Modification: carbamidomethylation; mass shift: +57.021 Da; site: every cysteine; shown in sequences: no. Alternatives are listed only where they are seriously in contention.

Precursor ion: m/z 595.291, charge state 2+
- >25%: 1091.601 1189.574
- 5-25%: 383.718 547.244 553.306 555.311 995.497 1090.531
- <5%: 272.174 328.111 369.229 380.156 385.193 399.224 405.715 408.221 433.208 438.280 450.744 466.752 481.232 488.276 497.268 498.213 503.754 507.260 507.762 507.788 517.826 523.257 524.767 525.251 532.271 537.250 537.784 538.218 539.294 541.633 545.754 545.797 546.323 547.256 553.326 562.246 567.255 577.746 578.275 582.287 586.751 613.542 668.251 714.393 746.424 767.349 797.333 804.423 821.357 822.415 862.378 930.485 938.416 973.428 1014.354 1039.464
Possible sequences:
1) LRAES[Phospho]PSPPR, probability 0.90
Monoisotopic mass: 1188.5652 Da
Explained intensity: 35%
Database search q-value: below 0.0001
Neutral mass: 1188.567 Da
Ion assignments: 272.174 is y2 | 369.229 is y3 | 539.294 is b5-H3PO4 | 553.306 is y5 | 821.357 is b7 | 822.415 is y8-H3PO4 | 1189.574 is parent

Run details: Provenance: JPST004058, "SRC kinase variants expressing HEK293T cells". The sample was obtained from Homo sapiens. Experimental condition: strain: HEK293T; material: cell lysate; extract: TiO2 phosphopeptide enrichment. Cleaved with trypsin.